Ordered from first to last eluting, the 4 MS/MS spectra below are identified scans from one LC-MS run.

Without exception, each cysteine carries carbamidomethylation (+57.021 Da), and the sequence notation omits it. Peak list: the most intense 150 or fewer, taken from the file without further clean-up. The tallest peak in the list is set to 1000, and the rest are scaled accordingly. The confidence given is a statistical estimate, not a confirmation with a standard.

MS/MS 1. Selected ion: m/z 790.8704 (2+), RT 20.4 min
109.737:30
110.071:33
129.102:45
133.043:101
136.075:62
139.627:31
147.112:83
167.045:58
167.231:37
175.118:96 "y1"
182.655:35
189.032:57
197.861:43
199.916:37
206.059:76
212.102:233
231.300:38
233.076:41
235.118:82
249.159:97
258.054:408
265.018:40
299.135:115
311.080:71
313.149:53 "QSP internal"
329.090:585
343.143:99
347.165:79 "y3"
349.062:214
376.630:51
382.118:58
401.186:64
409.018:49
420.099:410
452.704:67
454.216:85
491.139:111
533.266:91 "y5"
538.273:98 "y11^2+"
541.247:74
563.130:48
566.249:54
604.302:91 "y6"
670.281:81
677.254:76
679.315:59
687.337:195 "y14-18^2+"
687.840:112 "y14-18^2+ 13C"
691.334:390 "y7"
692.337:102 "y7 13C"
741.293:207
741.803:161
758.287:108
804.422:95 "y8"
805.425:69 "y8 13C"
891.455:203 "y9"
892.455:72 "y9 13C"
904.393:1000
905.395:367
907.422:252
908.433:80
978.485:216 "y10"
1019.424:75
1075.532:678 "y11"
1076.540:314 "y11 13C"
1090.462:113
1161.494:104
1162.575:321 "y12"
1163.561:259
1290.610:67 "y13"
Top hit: (+42.01)-M(+15.99)TQSPSSLSASVGDR
Estimated confidence: 0.90
Calculated mass: 1579.7148 Da | Observed mass: 1579.726 Da | Order not fixed by the main ion series: M1-T2, S11-V12, G13-D14

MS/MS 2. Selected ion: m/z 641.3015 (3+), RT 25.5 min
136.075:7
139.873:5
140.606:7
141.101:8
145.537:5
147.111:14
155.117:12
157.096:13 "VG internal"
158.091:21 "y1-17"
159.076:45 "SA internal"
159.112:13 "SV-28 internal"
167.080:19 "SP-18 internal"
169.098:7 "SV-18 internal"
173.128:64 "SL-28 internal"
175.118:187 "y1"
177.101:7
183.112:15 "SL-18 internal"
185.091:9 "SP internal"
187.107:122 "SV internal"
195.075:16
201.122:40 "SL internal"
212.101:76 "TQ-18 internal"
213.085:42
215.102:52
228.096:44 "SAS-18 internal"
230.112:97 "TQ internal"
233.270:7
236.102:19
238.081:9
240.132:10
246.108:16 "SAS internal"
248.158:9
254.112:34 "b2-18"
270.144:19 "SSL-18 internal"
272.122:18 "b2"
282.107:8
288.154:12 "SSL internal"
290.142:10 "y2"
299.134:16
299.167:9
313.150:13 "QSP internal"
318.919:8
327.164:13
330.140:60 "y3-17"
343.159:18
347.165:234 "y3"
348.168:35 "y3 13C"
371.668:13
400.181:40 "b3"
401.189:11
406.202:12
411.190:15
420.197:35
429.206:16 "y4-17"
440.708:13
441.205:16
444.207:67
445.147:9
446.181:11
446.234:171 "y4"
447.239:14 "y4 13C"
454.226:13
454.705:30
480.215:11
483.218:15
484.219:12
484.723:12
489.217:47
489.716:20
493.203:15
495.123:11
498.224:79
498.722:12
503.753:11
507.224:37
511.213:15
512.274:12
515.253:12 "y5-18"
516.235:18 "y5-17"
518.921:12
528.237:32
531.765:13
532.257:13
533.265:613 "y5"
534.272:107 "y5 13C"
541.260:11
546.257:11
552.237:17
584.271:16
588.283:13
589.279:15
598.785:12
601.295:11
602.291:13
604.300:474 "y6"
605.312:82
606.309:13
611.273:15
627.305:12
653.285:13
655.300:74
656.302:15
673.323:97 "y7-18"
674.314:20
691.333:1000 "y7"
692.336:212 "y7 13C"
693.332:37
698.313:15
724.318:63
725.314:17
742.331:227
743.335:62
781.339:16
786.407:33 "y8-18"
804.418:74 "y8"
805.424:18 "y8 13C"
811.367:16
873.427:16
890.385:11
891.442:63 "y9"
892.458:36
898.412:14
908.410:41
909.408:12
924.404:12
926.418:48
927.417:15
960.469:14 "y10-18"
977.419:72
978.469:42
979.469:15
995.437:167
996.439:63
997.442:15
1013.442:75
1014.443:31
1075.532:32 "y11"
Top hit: (+43.01)-DIQMTQSPSSLSASVGDR
Estimated confidence: 0.99
Calculated mass: 1920.8847 Da | Observed mass: 1920.883 Da | Order not fixed by the main ion series: D1-I2, M4-S7, P8-S9

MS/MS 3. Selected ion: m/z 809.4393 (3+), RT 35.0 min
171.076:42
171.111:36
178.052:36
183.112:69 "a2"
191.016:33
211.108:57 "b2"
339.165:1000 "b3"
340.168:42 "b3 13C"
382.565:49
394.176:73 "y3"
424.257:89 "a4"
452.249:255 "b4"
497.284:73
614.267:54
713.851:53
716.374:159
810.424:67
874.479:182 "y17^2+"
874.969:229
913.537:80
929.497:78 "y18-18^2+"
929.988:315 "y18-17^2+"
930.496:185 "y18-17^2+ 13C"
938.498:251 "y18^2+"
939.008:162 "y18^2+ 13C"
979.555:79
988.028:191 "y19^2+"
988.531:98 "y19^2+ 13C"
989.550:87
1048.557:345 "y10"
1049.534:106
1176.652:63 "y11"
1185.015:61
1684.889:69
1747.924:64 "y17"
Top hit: (-17.03)-QVQLVQSGAEVKKPGSSVKVSCK
Estimated confidence: 0.90
Calculated mass: 2425.2999 Da | Observed mass: 2425.296 Da | Order not fixed by the main ion series: Q1-V2, S7-K12, P14-V20, S21-K23

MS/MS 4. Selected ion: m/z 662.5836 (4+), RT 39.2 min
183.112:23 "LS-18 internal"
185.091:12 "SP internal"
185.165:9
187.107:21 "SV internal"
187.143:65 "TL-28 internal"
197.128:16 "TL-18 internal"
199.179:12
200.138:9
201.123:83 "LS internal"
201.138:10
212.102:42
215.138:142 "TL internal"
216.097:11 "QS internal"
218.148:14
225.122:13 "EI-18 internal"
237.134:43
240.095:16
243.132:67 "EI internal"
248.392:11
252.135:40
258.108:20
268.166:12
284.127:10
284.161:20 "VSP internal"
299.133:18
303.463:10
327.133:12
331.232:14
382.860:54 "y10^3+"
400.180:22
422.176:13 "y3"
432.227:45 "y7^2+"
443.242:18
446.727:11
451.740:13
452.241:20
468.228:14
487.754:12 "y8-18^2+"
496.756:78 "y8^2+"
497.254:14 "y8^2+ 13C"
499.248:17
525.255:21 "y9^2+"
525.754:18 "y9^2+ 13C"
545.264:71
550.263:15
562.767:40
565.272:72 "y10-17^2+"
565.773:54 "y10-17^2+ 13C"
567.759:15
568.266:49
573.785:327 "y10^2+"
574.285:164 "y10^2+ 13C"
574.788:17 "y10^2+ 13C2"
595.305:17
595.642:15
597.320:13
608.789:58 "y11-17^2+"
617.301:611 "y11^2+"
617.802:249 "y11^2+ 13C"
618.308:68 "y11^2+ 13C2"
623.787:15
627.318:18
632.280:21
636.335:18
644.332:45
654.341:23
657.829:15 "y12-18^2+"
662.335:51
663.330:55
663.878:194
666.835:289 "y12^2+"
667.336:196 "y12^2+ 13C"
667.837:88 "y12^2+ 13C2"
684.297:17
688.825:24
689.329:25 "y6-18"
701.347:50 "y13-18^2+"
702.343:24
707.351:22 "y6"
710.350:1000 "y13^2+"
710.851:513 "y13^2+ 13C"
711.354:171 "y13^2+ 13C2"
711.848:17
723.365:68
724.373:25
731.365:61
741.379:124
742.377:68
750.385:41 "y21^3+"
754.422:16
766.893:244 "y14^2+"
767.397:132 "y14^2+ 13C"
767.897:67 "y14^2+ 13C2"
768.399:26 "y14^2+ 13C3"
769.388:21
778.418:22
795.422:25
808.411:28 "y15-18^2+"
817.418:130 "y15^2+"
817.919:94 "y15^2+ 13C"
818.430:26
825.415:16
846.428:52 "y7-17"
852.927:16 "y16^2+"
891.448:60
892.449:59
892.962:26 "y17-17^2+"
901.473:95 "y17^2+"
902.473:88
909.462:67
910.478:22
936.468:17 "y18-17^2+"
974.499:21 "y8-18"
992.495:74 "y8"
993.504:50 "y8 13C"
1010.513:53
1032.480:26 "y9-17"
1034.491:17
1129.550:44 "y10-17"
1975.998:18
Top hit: GEIVMTQSPATLSVSPGERATLSCR
Estimated confidence: 0.99
Calculated mass: 2646.3105 Da | Observed mass: 2646.305 Da | Order not fixed by the main ion series: G1-V4, M5-S8, A20-L22, S23-R25

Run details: Source species: Homo sapiens. Sample details: material: urine; method: MStern blot, Q Exactive, 75 min gradient, DDA. Spectra were acquired by HCD fragmentation.